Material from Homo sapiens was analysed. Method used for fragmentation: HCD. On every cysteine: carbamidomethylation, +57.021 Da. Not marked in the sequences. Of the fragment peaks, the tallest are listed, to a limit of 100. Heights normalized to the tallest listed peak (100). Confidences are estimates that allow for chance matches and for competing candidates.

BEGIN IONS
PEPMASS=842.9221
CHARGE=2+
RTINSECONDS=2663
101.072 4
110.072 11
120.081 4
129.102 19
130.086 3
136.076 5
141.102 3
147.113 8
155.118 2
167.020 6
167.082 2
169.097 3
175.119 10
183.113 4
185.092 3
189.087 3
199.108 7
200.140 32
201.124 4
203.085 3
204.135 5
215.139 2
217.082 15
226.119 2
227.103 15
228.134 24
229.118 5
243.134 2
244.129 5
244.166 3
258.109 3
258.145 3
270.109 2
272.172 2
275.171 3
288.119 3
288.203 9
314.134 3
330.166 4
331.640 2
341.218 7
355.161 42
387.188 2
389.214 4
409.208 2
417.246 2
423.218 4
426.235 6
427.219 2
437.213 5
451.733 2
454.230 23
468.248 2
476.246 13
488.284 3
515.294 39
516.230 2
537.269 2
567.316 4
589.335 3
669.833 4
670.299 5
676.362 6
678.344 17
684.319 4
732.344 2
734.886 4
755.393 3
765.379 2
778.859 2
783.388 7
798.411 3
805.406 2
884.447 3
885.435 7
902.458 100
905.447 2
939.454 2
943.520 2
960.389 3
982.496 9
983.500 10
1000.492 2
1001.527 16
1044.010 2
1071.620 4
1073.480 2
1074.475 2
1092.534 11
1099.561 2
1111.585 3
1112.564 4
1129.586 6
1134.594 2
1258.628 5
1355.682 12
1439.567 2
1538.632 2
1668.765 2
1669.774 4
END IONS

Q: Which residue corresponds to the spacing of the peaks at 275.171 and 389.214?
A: A gap of 114.043 fits asparagine (N), residue mass 114.043.

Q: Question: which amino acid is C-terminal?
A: Lysine [K].

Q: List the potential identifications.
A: TDLPEQVPESISNQK
Probability: 99%

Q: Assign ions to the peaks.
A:
y8: 902.458
int(PEQ): 355.161
int(PEQV): 454.230
y1-H2O: 129.102
y12++: 678.344
y9: 1001.527
b2: 217.082
y4: 476.246
y12: 1355.682
y1: 147.113
y8-NH3: 885.435
b7: 783.388
y10: 1129.586
y6: 676.362
y11: 1258.628
y10-NH3: 1112.564
b3: 330.166
y3: 389.214
y13++: 734.886
b6: 684.319
y12-NH3++: 669.833
immonium Q: 101.072
y2: 275.171
y1-NH3: 130.086
a2: 189.087
y2-NH3: 258.145
int(PES): 314.134
y8-H2O: 884.447
a7: 755.393
y5: 589.335
b7-H2O: 765.379
y7: 805.406
b4: 427.219
b4-H2O: 409.208
int(LPEQ): 468.248
y8++: 451.733

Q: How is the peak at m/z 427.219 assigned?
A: The peak at m/z 427.219 is the ion b4, which here means the first 4 residues (TDLP), charge 1+.

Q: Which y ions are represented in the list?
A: y1, y2, y3, y4, y5, y6, y7, y8, y9, y10, y11, y12 and y13.

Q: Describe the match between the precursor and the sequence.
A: A theoretical m/z of 842.9230 puts the error at -1.1 ppm.